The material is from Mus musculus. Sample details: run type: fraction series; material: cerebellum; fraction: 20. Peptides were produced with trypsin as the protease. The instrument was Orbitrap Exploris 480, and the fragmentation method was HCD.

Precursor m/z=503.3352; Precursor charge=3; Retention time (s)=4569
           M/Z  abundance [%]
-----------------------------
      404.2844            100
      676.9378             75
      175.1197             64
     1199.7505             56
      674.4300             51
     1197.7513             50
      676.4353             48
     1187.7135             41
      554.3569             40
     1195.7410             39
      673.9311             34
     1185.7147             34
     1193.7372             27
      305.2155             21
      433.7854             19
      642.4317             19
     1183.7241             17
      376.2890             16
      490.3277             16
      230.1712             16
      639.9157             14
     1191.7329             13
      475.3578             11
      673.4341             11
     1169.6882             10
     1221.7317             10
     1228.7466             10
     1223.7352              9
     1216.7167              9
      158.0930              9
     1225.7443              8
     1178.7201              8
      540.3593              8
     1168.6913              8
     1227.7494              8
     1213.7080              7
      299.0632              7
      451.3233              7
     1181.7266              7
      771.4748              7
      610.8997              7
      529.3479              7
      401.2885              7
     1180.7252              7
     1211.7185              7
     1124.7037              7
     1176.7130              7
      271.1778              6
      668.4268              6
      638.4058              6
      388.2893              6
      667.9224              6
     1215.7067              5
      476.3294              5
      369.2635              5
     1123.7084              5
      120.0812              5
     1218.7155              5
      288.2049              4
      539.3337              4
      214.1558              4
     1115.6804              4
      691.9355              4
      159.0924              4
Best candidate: [TMTpro]-K[TMTpro]EIQLLR
Posterior probability: 99%
Formula: C56[13C]14H124N14[15N]4O17
Theoretical neutral mass: 1506.9743 Da
Precursor error: +6.3 ppm
Share of listed intensity explained: 21%
Protein match: Serine/threonine-protein kinase STK11 (Stk11, Q9WTK7)
Species: Mus musculus
Precursor neutral mass: 1506.984 Da
Fragment ions:
158.0930 y1-NH3
175.1197 y1
271.1778 y2-NH3
288.2049 y2
305.2155 tag ion
369.2635 b1++
401.2885 y3
433.7854 b2++
490.3277 b3++
529.3479 y4
554.3569 b4++
610.8997 b5++
642.4317 y5
771.4748 y6